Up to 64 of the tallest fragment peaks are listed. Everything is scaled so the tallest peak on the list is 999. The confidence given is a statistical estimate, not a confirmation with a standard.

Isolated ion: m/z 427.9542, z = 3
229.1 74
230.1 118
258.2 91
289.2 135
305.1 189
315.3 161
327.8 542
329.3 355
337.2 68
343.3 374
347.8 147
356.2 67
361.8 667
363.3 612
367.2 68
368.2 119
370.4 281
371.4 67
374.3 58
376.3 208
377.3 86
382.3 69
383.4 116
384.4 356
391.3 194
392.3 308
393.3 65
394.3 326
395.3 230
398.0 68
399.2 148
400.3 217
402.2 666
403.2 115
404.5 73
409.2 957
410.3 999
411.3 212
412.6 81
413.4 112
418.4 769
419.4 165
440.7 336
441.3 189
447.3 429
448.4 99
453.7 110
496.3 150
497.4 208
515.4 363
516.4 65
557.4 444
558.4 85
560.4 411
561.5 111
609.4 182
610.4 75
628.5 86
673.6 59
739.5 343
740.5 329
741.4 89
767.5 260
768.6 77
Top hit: (tmt)-ITLPLLLNR, firm
Mods: a TMT 6/10/11-plex tag on the N-terminus; Molecular formula: C57[13C]4H109N14[15N]O14; Precursor mass error: +1.9 ppm; Bonds covered: 6 of 8; Protein's organism: Synechococcus elongatus; Stretches of unproven order: T2-L3, N8-R9
Matched peaks: 289.2 y(2); 402.2 y(3); 515.4 y(4); 258.2 y(4) 2+; 628.5 y(5); 363.3 y(6) 2+; 343.3 b(1); 557.4 b(3); 327.8 b(4) 2+; 767.5 b(5); 384.4 b(5) 2+; 440.7 b(6) 2+; 497.4 b(7) 2+; 403.2 y(3) M+1; 516.4 y(4) M+1; 558.4 b(3) M+1; 768.6 b(5) M+1

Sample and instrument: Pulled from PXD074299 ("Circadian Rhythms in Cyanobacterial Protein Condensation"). The biological source of the sample is Synechococcus elongatus PCC 7942 = FACHB-805. Pellet and supernatant proteins chloroform-methanol extracted, trypsin digested, TMT labelled and fractionated; nano C18 Reprosil column, 180 min ACN gradient, Orbitrap Fusion Lumos DDA top20 HCD. Sample conditions: strain: PCC 7942; time: dusk; extract: insoluble pellet fraction. Digest: trypsin. How were the spectra acquired? On Orbitrap Fusion Lumos, using CID. MS2 resolution: low (0.5 m/z tolerance).